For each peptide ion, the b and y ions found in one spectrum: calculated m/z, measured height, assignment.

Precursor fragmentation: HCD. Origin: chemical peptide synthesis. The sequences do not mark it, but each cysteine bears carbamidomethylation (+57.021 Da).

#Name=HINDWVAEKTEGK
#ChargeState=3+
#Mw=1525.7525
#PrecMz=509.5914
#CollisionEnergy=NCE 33
MZ,Abund,Ion
147.113,80,y1
204.134,271,y2
251.150,270,b2
281.663,37,y5^2
333.177,84,y3
333.653,245,b5^2
346.185,27,y6^2
365.193,43,b3
381.703,211,y7^2
383.188,37,b6^2
418.706,8,b7^2
431.237,55,y8^2
434.225,297,y4
480.220,628,b4
524.277,57,y9^2
562.320,261,y5
581.791,20,y10^2
597.799,25,b10^2
638.812,81,y11^2
662.320,27,b11^2
666.299,740,b5
690.831,14,b12^2
691.362,282,y6
695.354,58,y12^2
762.399,999,y7
765.368,191,b6
836.405,64,b7
861.468,186,y8
965.448,42,b8
1047.547,28,y9
1093.542,8,b9
1162.574,12,y10
1276.617,7,y11
END

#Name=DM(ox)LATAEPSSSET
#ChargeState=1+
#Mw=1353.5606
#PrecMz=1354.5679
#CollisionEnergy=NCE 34
MZ,Abund,Ion
249.108,21,y2
263.070,348,b2
336.140,23,y3
376.154,353,b3
423.172,37,y4
447.191,183,b4
510.204,28,y5
548.238,95,b5
607.257,999,y6
619.276,77,b6
736.300,54,y7
748.318,60,b7
807.337,8,y8
908.384,10,y9
END

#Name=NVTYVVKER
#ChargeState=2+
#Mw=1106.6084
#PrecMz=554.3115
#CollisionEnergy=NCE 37
MZ,Abund,Ion
175.119,225,y1
214.119,306,b2
266.166,6,y4^2
304.162,70,y2
315.166,108,b3
315.700,39,y5^2
397.232,76,y6^2
432.257,173,y3
447.756,103,y7^2
478.230,9,b4
497.290,20,y8^2
531.325,421,y4
577.298,8,b5
630.393,511,y5
676.366,3,b6
793.457,487,y6
804.461,2,b7
894.504,999,y7
993.573,15,y8
END

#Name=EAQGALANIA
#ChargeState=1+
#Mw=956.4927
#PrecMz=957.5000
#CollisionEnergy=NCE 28
MZ,Abund,Ion
201.087,88,b2
203.139,33,y2
317.182,62,y3
329.146,380,b3
386.167,129,b4
388.219,41,y4
457.204,899,b5
501.303,109,y5
570.288,872,b6
572.340,18,y6
629.362,56,y7
641.325,847,b7
755.368,819,b8
757.420,137,y8
868.452,999,b9
END

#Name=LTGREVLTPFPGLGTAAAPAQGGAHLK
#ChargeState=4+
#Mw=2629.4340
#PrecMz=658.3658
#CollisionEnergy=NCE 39
MZ,Abund,Ion
147.113,384,y1
215.139,224,b2
260.197,120,y2
397.256,197,y3
428.262,57,b4
435.756,44,b8^2
439.746,397,y9^2
468.293,53,y4
484.282,129,b9^2
525.314,76,y5
557.304,135,b5
557.816,49,b10^2
582.336,405,y6
621.336,208,y20^3
634.854,57,b12^2
656.373,361,b6
710.389,303,y16^2
710.394,303,y7
758.915,222,y17^2
769.457,294,b7
781.432,290,y8
832.449,51,y18^2
870.504,438,b8
878.484,999,y9
931.500,65,y20^2
949.521,226,y10
1020.559,197,y11
1091.596,142,y12
1114.625,270,b10
1249.665,101,y14
END

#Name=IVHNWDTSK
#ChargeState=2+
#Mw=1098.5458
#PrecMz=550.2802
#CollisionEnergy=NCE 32
MZ,Abund,Ion
147.113,109,y1
213.160,62,b2
234.145,84,y2
335.193,173,y3
350.219,149,b3
383.188,8,b6^2
444.204,999,y7^2
450.219,53,y4
464.262,41,b4
493.738,219,y8^2
636.299,134,y5
650.341,15,b5
750.342,351,y6
765.368,51,b6
866.416,13,b7
887.401,346,y7
953.448,7,b8
986.469,39,y8
END

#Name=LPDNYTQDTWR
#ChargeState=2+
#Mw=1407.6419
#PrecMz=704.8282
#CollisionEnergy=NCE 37
MZ,Abund,Ion
175.119,391,y1
211.144,84,b2
326.171,88,b3
361.198,179,y2
440.214,87,b4
462.246,689,y3
577.273,272,y4
603.277,19,b5
648.286,79,y10^2
705.331,363,y5
806.379,999,y6
969.442,430,y7
1048.458,16,b9
1083.485,595,y8
1198.512,794,y9
1295.565,188,y10
END

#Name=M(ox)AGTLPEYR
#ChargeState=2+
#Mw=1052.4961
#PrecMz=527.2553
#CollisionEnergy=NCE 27
MZ,Abund,Ion
175.119,30,y1
219.080,485,b2
276.101,75,b3
282.642,40,y4^2
338.182,176,y2
339.184,29,y5^2
377.149,151,b4
418.219,15,y7^2
467.225,27,y3
490.233,84,b5
564.278,999,y4
587.286,4,b6
677.362,275,y5
716.328,11,b7
778.409,196,y6
835.431,684,y7
879.392,3,b8
906.468,146,y8
END

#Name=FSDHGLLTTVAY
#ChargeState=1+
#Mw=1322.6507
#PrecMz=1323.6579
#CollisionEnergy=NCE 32
MZ,Abund,Ion
182.081,24,y1
487.194,232,b4
544.215,868,b5
657.299,999,b6
770.383,455,b7
871.431,89,b8
972.479,67,b9
1071.547,48,b10
END

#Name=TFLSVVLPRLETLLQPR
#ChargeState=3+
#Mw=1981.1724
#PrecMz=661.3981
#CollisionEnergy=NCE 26
MZ,Abund,Ion
175.119,12,y1
249.123,419,b2
362.207,102,b3
449.239,35,b4
548.308,28,b5
611.867,166,y10^2
647.376,12,b6
668.409,183,y11^2
717.943,633,y12^2
727.446,9,y6
767.477,282,y13^2
810.993,999,y14^2
867.535,939,y15^2
941.070,10,y16^2
END

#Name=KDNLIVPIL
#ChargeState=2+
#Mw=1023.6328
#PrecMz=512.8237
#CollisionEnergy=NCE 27
MZ,Abund,Ion
132.102,194,y1
244.129,10,b2
245.186,44,y2
292.674,20,b5^2
342.239,329,y3
358.172,6,b3
390.734,114,b7^2
441.307,64,y4
447.276,3,b8^2
471.256,41,b4
584.340,157,b5
683.409,999,b6
780.461,51,b7
893.545,213,b8
END

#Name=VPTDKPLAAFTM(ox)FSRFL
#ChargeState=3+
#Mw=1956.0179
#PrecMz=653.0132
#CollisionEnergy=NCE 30
MZ,Abund,Ion
132.102,608,y1
197.128,282,b2
279.170,190,y2
298.176,65,b3
408.707,123,y6^2
435.271,106,y3
447.258,108,b9^2
459.231,293,y7^2
520.792,69,b10^2
522.303,715,y4
532.765,171,y8^2
541.298,84,b5
669.372,999,y5
708.871,105,y12^2
751.435,90,b7
772.918,106,y13^2
816.407,616,y6
822.472,289,b8
830.432,121,y14^2
839.935,159,b15^2
880.956,240,y15^2
893.509,270,b9
913.469,91,b16^2
917.455,702,y7
929.482,363,y16^2
1040.578,82,b10
1064.523,188,y8
1135.560,118,y9
1206.598,130,y10
1416.734,187,y12
END

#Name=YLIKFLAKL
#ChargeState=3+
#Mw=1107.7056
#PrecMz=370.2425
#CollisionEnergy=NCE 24
MZ,Abund,Ion
132.102,70,y1
260.197,108,y2
277.155,206,b2
296.197,36,y5^2
331.234,251,y3
333.205,12,b5^2
360.244,306,y6^2
390.239,27,b3
416.786,999,y7^2
444.318,181,y4
473.328,831,y8^2
518.334,18,b4
591.386,556,y5
665.402,50,b5
719.481,467,y6
832.565,51,y7
849.523,14,b7
END